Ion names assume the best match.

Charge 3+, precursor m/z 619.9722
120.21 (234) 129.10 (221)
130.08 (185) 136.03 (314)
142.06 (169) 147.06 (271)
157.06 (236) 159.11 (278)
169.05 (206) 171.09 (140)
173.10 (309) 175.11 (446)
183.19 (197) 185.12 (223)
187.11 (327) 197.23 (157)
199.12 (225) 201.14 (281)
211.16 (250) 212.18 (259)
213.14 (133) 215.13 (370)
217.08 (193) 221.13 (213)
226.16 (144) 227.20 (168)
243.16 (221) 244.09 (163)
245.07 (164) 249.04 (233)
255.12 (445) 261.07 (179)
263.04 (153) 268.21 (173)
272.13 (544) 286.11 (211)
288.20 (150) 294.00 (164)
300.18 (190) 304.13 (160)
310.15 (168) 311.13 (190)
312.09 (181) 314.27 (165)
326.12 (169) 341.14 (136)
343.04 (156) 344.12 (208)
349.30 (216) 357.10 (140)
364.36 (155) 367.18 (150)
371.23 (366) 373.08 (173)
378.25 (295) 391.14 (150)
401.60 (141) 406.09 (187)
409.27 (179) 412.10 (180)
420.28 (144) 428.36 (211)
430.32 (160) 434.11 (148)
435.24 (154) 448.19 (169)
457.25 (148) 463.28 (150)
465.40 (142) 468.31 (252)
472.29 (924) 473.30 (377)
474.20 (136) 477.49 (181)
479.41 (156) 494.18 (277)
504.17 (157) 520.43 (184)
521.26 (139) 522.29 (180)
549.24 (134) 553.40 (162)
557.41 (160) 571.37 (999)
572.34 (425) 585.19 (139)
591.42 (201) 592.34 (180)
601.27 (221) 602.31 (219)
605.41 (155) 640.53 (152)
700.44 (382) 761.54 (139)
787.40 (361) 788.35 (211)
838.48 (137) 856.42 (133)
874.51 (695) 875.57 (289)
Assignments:
m/z 175.11: y1
m/z 272.13: y2
m/z 371.23: y3
m/z 472.29: y4
m/z 571.37: y5
m/z 700.44: y6
m/z 787.40: y7
m/z 874.51: y8
m/z 215.13: b2
m/z 463.28: b4
m/z 157.06: y1-H2O
m/z 255.12: y2-NH3
m/z 187.11: a2
m/z 473.30: y4+i
m/z 572.34: y5+i
m/z 788.35: y7+i
m/z 875.57: y8+i
Putative peptide: ITFTPSS(ph)GISSEVTVPR
Certainty: 50%
Other candidates: ITFTPS(ph)SGISSEVTVPR, 30%; ITFT(ph)PSSGISSEVTVPR, 15%
The doubt is over which residue is modified.
From protein: Tenascin-R (Tnr, Q8BYI9); Location: 718-734

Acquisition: Source species: Mus musculus. Acquired on Orbitrap Fusion Lumos. Fragment tolerance: 0.5 m/z.